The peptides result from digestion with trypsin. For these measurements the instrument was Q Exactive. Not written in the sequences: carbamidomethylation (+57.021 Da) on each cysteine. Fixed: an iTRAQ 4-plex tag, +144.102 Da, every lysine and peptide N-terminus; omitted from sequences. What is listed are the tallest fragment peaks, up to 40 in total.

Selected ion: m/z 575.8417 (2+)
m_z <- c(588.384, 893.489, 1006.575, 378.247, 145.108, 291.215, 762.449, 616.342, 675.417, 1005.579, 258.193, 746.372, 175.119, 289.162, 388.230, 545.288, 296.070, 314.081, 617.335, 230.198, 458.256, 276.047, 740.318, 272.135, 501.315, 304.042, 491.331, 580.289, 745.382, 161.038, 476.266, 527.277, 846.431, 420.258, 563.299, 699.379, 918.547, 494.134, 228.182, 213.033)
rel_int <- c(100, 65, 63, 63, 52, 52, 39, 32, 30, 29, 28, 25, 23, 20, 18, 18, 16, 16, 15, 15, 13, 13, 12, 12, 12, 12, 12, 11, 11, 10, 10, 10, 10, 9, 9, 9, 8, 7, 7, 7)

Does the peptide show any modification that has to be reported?
No, none to report.

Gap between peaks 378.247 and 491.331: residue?
Peak-to-peak difference 113.084; matches leucine or isoleucine (L/I), residue mass 113.084.

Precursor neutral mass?
That works out to 1149.669 Da: (m/z − 1.00728) × 2.

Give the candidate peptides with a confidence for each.
IMSSPLSK (99%)

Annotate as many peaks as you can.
{"145.108": "intact tag", "230.198": "a1", "258.193": "b1", "291.215": "y1", "378.247": "y2", "458.256": "b3-H2O", "476.266": "b3", "491.331": "y3", "545.288": "b4-H2O", "563.299": "b4", "588.384": "y4", "675.417": "y5", "762.449": "y6", "893.489": "y7"}

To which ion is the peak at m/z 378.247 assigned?
m/z 378.247 = y2; the last 2 residues (SK), charge 1+.